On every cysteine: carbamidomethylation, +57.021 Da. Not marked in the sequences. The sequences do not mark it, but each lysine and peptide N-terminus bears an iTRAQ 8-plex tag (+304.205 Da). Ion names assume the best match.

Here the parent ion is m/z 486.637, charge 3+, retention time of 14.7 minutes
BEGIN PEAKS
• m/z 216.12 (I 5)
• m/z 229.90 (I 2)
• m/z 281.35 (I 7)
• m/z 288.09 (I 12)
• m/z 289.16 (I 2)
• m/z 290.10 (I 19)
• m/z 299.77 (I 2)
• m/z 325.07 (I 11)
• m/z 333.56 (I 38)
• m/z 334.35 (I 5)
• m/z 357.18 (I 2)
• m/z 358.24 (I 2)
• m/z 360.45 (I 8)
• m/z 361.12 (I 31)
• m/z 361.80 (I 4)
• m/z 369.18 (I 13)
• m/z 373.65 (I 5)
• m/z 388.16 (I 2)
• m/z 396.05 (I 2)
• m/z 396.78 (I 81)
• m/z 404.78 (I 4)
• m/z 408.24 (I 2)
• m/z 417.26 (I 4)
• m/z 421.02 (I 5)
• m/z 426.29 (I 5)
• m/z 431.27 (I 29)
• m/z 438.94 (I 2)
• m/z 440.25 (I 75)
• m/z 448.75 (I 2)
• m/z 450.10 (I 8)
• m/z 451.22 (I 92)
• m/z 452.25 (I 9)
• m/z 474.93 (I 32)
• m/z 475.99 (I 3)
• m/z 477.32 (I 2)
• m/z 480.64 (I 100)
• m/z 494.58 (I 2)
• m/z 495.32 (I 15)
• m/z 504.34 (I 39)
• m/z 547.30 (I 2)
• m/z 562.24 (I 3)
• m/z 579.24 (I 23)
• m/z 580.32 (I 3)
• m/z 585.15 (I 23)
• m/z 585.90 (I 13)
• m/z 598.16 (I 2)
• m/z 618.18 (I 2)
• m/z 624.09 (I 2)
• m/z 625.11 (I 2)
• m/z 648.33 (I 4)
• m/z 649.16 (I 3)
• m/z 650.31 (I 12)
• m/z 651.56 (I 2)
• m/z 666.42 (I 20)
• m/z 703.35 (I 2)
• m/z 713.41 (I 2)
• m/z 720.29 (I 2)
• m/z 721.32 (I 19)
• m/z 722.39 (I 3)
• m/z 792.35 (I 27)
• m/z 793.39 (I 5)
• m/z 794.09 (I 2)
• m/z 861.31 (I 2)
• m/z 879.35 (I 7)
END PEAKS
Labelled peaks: {"y2++": 290.10, "y3++": 333.56, "b4++": 361.12, "y4++": 369.18, "b5++": 396.78, "y5++": 404.78, "b6-H2O++": 431.27, "b6++": 440.25, "y1+": 451.22, "y1+ iso1": 452.25, "parent-H2O+++": 480.64, "b7-H2O++": 495.32, "b7++": 504.34, "y2-NH3+": 562.24, "y2+": 579.24, "y2+ iso1": 580.32, "y3-H2O+": 648.33, "b3+": 650.31, "y3+": 666.42, "y4-NH3+": 720.29, "b4+": 721.32, "b4+ iso1": 722.39, "b5+": 792.35, "b5+ iso1": 793.39, "b6+": 879.35}
Ranking:
* VFVAASQK (high)
Modifications: only the fixed ones
Matched intensity: 77%
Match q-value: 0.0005
Protein match: Eukaryotic translation initiation factor 3 subunit A (RPG1, P38249)
Protein positions: 432-439
Taxon: Saccharomyces cerevisiae
Order not shown by the fragments: V1-V3

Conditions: The biological source of the sample is Saccharomyces cerevisiae. Proteins were cut into peptides with trypsin. Acquired with CID fragmentation. Expect fragment mass errors of up to 0.5 m/z.